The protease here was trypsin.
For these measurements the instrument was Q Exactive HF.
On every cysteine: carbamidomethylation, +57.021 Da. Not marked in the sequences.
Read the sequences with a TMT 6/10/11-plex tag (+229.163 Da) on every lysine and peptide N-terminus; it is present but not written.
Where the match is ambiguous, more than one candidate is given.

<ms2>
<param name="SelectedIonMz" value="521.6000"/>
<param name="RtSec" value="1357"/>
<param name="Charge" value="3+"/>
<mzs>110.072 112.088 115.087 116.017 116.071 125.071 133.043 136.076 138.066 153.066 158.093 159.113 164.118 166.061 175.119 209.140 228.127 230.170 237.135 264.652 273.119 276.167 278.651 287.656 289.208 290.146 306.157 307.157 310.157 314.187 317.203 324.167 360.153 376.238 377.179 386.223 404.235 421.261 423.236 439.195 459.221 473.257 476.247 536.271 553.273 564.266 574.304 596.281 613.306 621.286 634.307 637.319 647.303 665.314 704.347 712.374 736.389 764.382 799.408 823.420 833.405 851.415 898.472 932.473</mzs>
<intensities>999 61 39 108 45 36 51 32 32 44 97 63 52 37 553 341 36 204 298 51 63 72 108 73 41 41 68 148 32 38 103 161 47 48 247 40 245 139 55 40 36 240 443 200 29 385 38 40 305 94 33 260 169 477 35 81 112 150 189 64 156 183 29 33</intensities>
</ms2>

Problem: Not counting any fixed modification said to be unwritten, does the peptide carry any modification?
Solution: Negative.

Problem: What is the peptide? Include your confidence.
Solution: SSCTVSVHVSDR
Assignment confidence: 99%
Other possibilities: none

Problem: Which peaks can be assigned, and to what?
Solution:
immonium H: 110.072
y1: 175.119
b4: 665.314
y4: 476.247
b3: 564.266
int VH-CO: 209.140
y5: 613.306
int VH: 237.135
b10++: 637.319
y3: 377.179
b2: 404.235
cleaved tag: 230.170
a3: 536.271
y7: 799.408
b6: 851.415
b4-H2O: 647.303
int SVH: 324.167
b6-H2O: 833.405
b5: 764.382
y5++: 307.157
a5: 736.389
b1: 317.203
y1-NH3: 158.093
y6: 712.374
int SVH-H2O: 306.157
a6: 823.420
y2-NH3: 273.119
immonium R-NH3: 112.088
int VSVH: 423.236
immonium C(cam): 133.043
a2: 376.238
y3-NH3: 360.153
a1: 289.208
y2: 290.146
b2-H2O: 386.223
int HVSD: 439.195
y5-NH3: 596.281
y4-NH3: 459.221
b7-H2O: 932.473
y8: 898.472

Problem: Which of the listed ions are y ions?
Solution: y1, y2, y3, y4, y5, y6, y7 and y8.

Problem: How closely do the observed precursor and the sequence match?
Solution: Since the calculated m/z is 521.5980, the error works out to +3.9 ppm.